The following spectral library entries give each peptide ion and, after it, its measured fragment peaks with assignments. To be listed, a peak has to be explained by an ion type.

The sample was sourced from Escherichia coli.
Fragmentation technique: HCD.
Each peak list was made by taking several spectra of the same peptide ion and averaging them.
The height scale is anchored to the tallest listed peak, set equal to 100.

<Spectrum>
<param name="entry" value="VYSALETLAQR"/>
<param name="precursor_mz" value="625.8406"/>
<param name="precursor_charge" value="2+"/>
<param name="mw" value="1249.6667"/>
<ms2>
<Peak mz="136.077" abundance="100" label="imm. Y"/>
<Peak mz="235.146" abundance="98" label="a2"/>
<Peak mz="988.549" abundance="74" label="y9"/>
<Peak mz="717.396" abundance="48" label="y6"/>
<Peak mz="588.350" abundance="39" label="y5"/>
<Peak mz="263.141" abundance="32" label="b2"/>
<Peak mz="830.482" abundance="32" label="y7"/>
<Peak mz="175.121" abundance="21" label="y1"/>
<Peak mz="901.518" abundance="18" label="y8"/>
<Peak mz="374.217" abundance="15" label="y3"/>
<Peak mz="487.301" abundance="14" label="y4"/>
<Peak mz="403.200" abundance="14" label="b4-H2O"/>
<Peak mz="332.163" abundance="13" label="b3-H2O"/>
<Peak mz="350.175" abundance="11" label="b3"/>
<Peak mz="1151.610" abundance="7" label="y10"/>
<Peak mz="303.178" abundance="7" label="y2"/>
<Peak mz="101.072" abundance="6" label="imm. Q"/>
<Peak mz="159.078" abundance="6" label="SA internal"/>
<Peak mz="699.380" abundance="6" label="y6-H2O"/>
<Peak mz="902.510" abundance="6" label="y8 isotope"/>
<Peak mz="251.104" abundance="6" label="YS internal"/>
<Peak mz="272.163" abundance="6" label="SAL internal"/>
<Peak mz="254.151" abundance="5" label="SAL-H2O internal"/>
<Peak mz="357.189" abundance="5" label="y3-NH3"/>
<Peak mz="243.137" abundance="4" label="LE internal"/>
<Peak mz="421.213" abundance="4" label="b4"/>
</ms2>
</Spectrum>
Estimated confidence: 99%

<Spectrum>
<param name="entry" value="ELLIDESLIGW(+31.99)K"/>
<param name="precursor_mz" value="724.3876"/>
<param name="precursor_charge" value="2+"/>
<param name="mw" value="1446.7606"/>
<ms2>
<Peak mz="215.139" abundance="100" label="a2"/>
<Peak mz="243.134" abundance="69" label="b2"/>
<Peak mz="422.203" abundance="58" label="y3"/>
<Peak mz="535.288" abundance="33" label="y4"/>
<Peak mz="147.113" abundance="24" label="y1"/>
<Peak mz="129.102" abundance="22" label="y1-H2O"/>
<Peak mz="314.098" abundance="20" label="DES-H2O internal"/>
<Peak mz="332.109" abundance="19" label="DES internal"/>
<Peak mz="979.470" abundance="16" label="y8"/>
<Peak mz="225.124" abundance="14" label="b2-H2O"/>
<Peak mz="348.156" abundance="13" label="y2-NH3"/>
<Peak mz="102.055" abundance="12" label="a1"/>
<Peak mz="130.087" abundance="12" label="y1-NH3"/>
<Peak mz="365.183" abundance="11" label="y2"/>
<Peak mz="356.218" abundance="10" label="b3"/>
<Peak mz="864.452" abundance="10" label="y7"/>
<Peak mz="735.406" abundance="10" label="y6"/>
<Peak mz="159.092" abundance="9" label="imm. W"/>
<Peak mz="1092.556" abundance="8" label="y9"/>
<Peak mz="330.167" abundance="7" label="ESL internal"/>
<Peak mz="648.371" abundance="7" label="y5"/>
<Peak mz="358.163" abundance="6" label="IDE internal"/>
</ms2>
</Spectrum>
Estimated confidence: 99%